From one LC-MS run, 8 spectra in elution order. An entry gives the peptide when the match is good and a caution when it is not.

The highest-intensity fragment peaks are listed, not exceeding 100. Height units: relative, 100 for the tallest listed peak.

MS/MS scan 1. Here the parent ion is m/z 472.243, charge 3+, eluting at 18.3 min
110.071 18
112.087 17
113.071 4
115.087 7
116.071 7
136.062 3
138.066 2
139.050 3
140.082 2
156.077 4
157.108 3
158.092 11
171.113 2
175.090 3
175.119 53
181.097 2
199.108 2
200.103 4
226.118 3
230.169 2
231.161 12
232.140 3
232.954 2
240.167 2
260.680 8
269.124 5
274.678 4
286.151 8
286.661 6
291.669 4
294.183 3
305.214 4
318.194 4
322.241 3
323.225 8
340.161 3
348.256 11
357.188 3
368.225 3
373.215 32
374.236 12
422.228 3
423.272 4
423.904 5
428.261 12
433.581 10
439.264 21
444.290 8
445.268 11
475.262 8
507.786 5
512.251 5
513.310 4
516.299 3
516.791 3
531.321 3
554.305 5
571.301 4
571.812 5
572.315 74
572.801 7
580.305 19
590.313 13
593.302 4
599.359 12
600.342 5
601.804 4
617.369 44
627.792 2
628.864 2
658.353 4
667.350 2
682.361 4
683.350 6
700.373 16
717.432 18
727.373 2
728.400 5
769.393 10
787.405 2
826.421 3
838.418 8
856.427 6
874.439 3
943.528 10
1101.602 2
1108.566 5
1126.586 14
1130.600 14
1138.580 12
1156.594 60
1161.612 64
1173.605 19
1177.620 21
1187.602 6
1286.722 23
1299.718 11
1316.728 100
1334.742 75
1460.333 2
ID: [TMTpro]-RSS[Phospho]QPTAQR - 0.95
Calculated monoisotopic mass: 1413.7050 Da
Explained intensity: 31%
Annotated peaks: imm. R-NH3 112.087, y1-H2O 157.108, y1-NH3 158.092, y1 175.119, b1++ 231.161, b2++ 274.678, y2-NH3 286.151, y5++ 286.661, whole tag 305.214, y3-NH3 357.188, b4-H3PO4++ 373.215, y4 475.262, b7-H3PO4++ 507.786, b6-H2O++ 512.251, b2-NH3 531.321, y5-H2O 554.305, b8-H3PO4++ 571.812, y5 572.315, b3-H3PO4 617.369, y6-H2O 682.361, y6-NH3 683.350, y6 700.373, y7-H3PO4 769.393, y8-H3PO4 856.427, b6-H3PO4 943.528

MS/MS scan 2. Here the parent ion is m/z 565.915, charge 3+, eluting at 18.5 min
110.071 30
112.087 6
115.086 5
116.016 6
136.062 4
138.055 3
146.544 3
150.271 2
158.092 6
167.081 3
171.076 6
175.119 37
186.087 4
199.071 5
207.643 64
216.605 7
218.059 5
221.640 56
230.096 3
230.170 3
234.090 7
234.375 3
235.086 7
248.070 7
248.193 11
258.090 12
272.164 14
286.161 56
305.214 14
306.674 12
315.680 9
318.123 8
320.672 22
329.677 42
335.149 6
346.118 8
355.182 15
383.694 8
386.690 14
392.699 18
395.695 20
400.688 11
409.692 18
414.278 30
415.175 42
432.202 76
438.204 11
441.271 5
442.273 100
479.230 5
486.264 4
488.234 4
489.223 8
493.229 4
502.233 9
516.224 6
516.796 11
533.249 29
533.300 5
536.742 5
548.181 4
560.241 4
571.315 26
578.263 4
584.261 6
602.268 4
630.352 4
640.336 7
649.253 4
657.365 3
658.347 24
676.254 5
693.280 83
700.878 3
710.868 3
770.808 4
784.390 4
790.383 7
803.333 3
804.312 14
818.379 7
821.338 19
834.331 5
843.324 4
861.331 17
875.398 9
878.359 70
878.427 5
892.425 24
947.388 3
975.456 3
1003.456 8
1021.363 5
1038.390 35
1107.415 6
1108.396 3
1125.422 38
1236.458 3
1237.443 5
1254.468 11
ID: [TMTpro]-HESC[Carbamidomethyl]GQC[Carbamidomethyl]TPC[Carbamidomethyl]R - 0.99
Calculated monoisotopic mass: 1694.7248 Da
Explained intensity: 74%
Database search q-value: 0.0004
Annotated peaks: imm. H 110.071, imm. R-NH3 112.087, y1-NH3 158.092, y1 175.119, internal-GQ 186.087, y3++ 216.605, internal-C[Carbamidomethyl]G 218.059, b1++ 221.640, internal-PC[Carbamidomethyl]-CO 230.096, internal-SC[Carbamidomethyl] 248.070, internal-PC[Carbamidomethyl] 258.090, b2++ 286.161, whole tag 305.214, y2-NH3 318.123, b3-H2O++ 320.672, b3++ 329.677, y2 335.149, internal-C[Carbamidomethyl]GQ 346.118, b4-H2O++ 400.688, b4++ 409.692, a1 414.278, y3-NH3 415.175, y3 432.202, b5++ 438.204, b1 442.273, b6-H2O++ 493.229, b6++ 502.233, y4-NH3 516.224, y4 533.249, precursor-NH3+++ 560.241, b2 571.315, a3 630.352, b3-H2O 640.336, b3 658.347, y5-NH3 676.254, y5 693.280, a4 790.383, y6-H2O 803.333, y6-NH3 804.312, b4 818.379, y6 821.338, y7-NH3 861.331, b5 875.398, y7 878.359, b6 1003.456, y8-NH3 1021.363, y8 1038.390, y9-H2O 1107.415, y9-NH3 1108.396, y9 1125.422, y10-H2O 1236.458, y10-NH3 1237.443, y10 1254.468

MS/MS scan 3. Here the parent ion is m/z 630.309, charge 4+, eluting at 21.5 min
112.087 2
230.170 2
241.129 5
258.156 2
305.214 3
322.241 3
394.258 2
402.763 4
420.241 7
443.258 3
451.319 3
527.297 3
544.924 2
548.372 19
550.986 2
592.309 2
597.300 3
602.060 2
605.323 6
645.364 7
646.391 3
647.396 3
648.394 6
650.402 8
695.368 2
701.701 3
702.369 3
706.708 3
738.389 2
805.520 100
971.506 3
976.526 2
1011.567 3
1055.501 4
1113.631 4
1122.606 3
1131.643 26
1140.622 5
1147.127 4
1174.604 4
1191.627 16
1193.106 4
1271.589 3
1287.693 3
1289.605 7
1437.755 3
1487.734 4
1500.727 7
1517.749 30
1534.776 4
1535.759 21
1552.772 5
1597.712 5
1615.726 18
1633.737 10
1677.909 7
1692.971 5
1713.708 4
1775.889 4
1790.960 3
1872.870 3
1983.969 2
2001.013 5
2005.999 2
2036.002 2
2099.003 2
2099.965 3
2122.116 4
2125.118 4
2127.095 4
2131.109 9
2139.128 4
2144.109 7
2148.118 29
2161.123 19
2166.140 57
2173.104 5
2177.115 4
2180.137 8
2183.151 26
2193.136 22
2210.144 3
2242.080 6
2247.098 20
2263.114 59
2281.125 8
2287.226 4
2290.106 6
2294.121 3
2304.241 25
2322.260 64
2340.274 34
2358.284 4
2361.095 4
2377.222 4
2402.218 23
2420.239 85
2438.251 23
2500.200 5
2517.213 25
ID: [TMTpro]-DRS[Phospho]PHRSS[Phospho]PNDTRPK[TMTpro] - 0.90
Calculated monoisotopic mass: 2517.2136 Da
Explained intensity: 22%
Annotated peaks: imm. R-NH3 112.087, whole tag 305.214, y4-H2O++ 394.258, b1 420.241, y1 451.319, y2 548.372, b3-H3PO4 645.364, y4 805.520, y7-H2O 1113.631, b7-H3PO4 1122.606, y7 1131.643, y9-H3PO4 1287.693, b8-H3PO4 1289.605, b11-H3PO4 1615.726, y12-H3PO4 1677.909, b11 1713.708, y12 1775.889, b13-H3PO4 1872.870, y14-H3PO4 2001.013

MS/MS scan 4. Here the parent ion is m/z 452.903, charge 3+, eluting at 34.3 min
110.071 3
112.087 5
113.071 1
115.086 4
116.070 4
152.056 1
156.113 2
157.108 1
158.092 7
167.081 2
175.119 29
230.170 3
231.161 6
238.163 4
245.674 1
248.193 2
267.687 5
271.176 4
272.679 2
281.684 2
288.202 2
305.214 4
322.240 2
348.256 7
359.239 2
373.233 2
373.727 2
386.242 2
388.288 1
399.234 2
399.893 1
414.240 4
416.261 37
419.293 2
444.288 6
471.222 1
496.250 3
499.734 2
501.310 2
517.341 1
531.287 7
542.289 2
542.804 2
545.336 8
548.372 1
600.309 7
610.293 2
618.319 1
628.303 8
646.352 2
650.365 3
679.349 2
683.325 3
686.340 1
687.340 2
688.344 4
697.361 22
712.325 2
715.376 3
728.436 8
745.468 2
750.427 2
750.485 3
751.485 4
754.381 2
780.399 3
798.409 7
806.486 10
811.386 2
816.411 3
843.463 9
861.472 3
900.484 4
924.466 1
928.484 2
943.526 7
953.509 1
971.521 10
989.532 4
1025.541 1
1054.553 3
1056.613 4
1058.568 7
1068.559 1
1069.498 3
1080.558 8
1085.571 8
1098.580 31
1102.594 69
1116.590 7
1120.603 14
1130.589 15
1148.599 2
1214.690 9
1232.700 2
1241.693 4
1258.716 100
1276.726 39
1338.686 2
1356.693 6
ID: [TMTpro]-RT[Phospho]PSDGALR - 0.65 or [TMTpro]-RTPS[Phospho]DGALR - 0.35
The site of the modification is ambiguous.
Annotated peaks, assuming the first: imm. R-NH3 112.087, y1-H2O 157.108, y1-NH3 158.092, y1 175.119, b1++ 231.161, y2-NH3 271.176, b2-H3PO4++ 272.679, y2 288.202, whole tag 305.214, y3 359.239, y4-NH3 399.234, y4 416.261, b5++ 471.222, b6++ 499.734, y5 531.287, b8-H3PO4++ 542.804, y6-H2O 600.309, y6 618.319, y7-H2O 697.361, y7 715.376, b4-H3PO4 728.436, y8-H3PO4 798.409, b5-H3PO4 843.463, b6-H3PO4 900.484, b7-H3PO4 971.521, b7 1069.498, precursor 1356.693

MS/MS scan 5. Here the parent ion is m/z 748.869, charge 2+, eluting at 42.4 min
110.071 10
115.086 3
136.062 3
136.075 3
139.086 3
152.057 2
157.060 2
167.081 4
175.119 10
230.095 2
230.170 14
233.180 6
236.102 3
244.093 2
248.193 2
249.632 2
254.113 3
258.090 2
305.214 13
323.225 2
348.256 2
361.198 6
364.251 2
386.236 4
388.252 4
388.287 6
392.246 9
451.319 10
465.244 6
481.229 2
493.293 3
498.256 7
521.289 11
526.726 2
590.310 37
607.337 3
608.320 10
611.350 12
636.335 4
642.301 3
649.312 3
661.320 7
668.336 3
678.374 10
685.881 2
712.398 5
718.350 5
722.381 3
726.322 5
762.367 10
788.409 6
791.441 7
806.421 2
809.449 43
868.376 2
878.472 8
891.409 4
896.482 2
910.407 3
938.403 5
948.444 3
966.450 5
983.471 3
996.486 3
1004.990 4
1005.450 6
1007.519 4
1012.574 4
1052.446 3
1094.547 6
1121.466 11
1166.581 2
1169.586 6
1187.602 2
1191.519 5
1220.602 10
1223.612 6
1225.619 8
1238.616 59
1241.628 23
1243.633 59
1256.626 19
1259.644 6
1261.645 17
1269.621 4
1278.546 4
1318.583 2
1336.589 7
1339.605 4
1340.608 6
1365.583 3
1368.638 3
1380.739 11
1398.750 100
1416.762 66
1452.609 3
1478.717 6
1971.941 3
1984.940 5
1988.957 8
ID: [TMTpro]-SES[Phospho]PTC[Carbamidomethyl]K[TMTpro] - 0.99
Calculated monoisotopic mass: 1495.7239 Da
Explained intensity: 20%
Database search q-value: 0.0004
Annotated peaks: whole tag 305.214, a1 364.251, b1 392.246, y1 451.319, a2 493.293, b2 521.289, b3-H3PO4 590.310, y2 611.350, y3 712.398, b5-H3PO4 788.409, y4-H2O 791.441, y4 809.449, b5-H2O 868.376, y5-H3PO4 878.472, b6-H3PO4 948.444, y6-H3PO4 1007.519

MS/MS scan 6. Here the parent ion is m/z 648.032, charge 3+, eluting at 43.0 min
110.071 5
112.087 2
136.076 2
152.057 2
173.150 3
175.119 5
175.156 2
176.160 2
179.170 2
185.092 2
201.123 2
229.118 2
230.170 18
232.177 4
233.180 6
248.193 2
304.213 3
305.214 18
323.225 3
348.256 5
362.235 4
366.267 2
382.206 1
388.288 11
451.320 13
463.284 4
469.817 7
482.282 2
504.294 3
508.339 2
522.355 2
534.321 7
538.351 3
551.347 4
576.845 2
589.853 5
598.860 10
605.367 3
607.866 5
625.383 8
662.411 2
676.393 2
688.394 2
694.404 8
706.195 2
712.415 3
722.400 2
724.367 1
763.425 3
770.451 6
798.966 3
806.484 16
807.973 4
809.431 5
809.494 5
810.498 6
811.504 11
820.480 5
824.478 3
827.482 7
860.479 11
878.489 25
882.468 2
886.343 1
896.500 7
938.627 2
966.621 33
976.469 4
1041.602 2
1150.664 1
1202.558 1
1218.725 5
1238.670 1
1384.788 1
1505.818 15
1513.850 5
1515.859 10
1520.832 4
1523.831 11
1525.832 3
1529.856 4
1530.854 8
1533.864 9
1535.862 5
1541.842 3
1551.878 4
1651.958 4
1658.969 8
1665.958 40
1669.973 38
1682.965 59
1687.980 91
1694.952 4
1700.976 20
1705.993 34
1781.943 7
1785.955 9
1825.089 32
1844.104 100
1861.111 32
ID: [TMTpro]-GTAK[TMTpro]PS[Phospho]SSSK[TMTpro] - 0.75 or [TMTpro]-GTAK[TMTpro]PSS[Phospho]SSK[TMTpro] - 0.15
The site of the modification is ambiguous.
Annotated peaks, assuming the first: whole tag 305.214, b1 362.235, y1 451.320, b2 463.284, b3 534.321, y2 538.351, y3 625.383, y4-H2O 694.404, y4 712.415, y6-H3PO4 878.489, a4 938.627, b4 966.621, y6 976.469

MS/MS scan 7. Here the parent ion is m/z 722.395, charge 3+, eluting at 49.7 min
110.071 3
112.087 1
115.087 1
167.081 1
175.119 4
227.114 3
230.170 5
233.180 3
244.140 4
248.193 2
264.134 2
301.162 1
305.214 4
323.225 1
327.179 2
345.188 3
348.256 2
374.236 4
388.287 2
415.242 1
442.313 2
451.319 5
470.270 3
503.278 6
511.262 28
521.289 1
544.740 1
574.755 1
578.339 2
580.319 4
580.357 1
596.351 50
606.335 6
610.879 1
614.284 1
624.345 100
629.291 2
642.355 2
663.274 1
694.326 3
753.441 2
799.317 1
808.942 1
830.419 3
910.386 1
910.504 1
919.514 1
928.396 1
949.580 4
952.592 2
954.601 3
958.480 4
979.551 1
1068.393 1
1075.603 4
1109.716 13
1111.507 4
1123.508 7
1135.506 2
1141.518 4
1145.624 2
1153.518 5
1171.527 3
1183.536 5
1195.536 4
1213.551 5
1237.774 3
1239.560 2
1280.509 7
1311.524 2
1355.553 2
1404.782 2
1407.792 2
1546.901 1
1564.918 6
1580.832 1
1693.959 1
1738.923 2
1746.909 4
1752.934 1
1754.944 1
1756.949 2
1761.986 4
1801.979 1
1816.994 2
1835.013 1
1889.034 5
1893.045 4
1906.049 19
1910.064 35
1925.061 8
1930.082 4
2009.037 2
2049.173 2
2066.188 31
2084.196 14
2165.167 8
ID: [TMTpro]-S[Phospho]EPTEQPEK[TMTpro]K[TMTpro] - 0.80 or [TMTpro]-SEPT[Phospho]EQPEK[TMTpro]K[TMTpro] - 0.10
The site of the modification is ambiguous.
Annotated peaks, assuming the first: whole tag 305.214, y2++ 442.313, y1 451.319, b2-H3PO4 503.278, y5-NH3++ 610.879, b9-H3PO4++ 808.942, b5-H3PO4 830.419, b5-H2O 910.386, b5 928.396, b6-H3PO4 958.480, y4 1109.716, b7-H2O 1135.506, b7 1153.518, y5 1237.774, y8-H2O 1546.901, y8 1564.918, y9 1693.959, precursor 2165.167

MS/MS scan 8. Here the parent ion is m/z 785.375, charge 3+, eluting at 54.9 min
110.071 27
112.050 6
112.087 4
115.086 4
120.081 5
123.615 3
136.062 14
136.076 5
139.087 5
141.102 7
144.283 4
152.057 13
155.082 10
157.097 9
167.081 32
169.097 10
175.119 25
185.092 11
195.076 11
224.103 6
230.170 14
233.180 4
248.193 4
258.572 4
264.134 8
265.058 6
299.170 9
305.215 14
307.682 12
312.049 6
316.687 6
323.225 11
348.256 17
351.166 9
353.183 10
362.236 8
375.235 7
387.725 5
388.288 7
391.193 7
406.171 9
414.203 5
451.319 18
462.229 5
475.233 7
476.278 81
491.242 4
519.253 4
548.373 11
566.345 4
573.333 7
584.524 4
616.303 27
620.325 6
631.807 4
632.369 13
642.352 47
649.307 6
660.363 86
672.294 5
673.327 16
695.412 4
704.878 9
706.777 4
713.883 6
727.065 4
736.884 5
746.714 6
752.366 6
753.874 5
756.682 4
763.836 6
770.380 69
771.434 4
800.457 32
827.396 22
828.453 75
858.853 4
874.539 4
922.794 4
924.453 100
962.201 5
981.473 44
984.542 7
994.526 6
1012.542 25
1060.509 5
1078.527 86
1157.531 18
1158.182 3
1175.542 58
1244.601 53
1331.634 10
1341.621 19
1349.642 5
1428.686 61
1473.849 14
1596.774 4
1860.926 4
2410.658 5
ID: [TMTpro]-GNPSPAPSPS[Phospho]PGPGPGPGASER - 0.95
Calculated monoisotopic mass: 2353.1024 Da
Explained intensity: 68%
Annotated peaks: imm. R-NH3 112.087, internal-PA-CO 141.102, internal-PG 155.082, internal-PS-CO 157.097, internal-PS-H2O 167.081, internal-PA 169.097, y1 175.119, internal-PS 185.092, internal-PS[Phospho] 265.058, whole tag 305.215, internal-PSPA 353.183, b1 362.236, y3 391.193, y9++ 414.203, y4 462.229, b2 476.278, y11++ 491.242, y5 519.253, b3 573.333, y6 616.303, a4 632.369, b4-H2O 642.352, b4 660.363, y7 673.327, y8-H2O 752.366, y16++ 763.836, y8 770.380, a6 800.457, y9 827.396, b6 828.453, y10 924.453, y11 981.473, a8 984.542, b8-H2O 994.526, b8 1012.542, y12-H2O 1060.509, y12 1078.527, y14-H3PO4 1244.601, y15-H3PO4 1331.634, y16-H3PO4 1428.686, y18-H3PO4 1596.774

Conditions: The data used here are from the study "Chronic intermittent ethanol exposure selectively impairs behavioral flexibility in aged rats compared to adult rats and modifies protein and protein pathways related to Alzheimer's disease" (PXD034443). The sample originates from Rattus norvegicus. Recorded for this sample: material: hippocampus; time: aged (70 weeks old at start); extract: phosphopeptide enrichment; tmt mix: ethanol gavage and water gavage rats; fraction: 4. Digest: trypsin. Instrument = Q Exactive HF.